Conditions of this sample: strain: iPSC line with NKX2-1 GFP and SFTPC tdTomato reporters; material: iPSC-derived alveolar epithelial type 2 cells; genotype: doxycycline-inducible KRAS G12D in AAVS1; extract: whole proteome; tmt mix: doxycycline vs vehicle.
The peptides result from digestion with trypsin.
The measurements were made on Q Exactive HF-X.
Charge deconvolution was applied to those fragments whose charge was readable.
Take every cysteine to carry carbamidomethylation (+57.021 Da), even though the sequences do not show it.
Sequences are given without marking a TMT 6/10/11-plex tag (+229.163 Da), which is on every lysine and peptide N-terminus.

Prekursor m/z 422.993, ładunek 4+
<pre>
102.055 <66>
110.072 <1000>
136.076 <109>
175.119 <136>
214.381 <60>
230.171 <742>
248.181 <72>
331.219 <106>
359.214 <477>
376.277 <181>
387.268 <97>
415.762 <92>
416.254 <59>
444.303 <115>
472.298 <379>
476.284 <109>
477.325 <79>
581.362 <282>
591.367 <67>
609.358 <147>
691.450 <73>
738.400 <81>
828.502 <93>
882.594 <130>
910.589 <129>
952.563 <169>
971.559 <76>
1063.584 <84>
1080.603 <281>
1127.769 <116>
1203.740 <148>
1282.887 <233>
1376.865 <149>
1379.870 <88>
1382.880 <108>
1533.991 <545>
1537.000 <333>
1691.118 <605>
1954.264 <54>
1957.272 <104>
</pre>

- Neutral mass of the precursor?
  Evaluating 4 × (m/z − 1.00728) gives 1687.943 Da.

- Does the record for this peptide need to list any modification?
  Modifications to report: none.

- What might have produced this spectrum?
  ELHEAYKNAR
Conf.: 0.99

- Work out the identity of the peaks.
  110.07 [H immonium], 230.17 [whole tag], 359.21 [b_1], 472.30 [b_2], 581.36 [a_3], 1080.60 [y_7], 609.36 [b_3], 175.12 [y_1], 444.30 [a_2], 136.08 [Y immonium], 476.28 [y_6^2+], 331.22 [a_1], 1063.58 [y_7-NH3], 738.40 [b_4], 102.06 [E immonium]